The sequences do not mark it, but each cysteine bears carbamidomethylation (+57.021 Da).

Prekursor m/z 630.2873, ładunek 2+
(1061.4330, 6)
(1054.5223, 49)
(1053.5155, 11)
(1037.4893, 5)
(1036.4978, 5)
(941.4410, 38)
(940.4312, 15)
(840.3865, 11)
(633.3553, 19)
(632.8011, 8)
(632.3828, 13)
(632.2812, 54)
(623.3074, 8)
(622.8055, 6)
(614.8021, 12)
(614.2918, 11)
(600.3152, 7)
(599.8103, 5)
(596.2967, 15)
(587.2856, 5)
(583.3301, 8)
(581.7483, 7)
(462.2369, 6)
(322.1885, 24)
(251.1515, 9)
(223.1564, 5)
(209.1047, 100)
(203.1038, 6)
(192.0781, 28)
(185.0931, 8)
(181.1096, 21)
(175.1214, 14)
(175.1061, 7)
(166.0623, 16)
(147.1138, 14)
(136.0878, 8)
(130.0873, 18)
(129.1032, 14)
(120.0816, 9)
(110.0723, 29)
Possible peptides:
  [+42.0106]-YLTNEYMQR (tentative, 60%)
Measured neutral mass: 1258.560 Da
Identified fragments:
175.12  y1
1036.50  y8-H2O
1037.49  y8-NH3

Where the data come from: The sample was prepared from Homo sapiens. The sample: material: cell line; strain: TYKNU. Note that fragmentation was by HCD.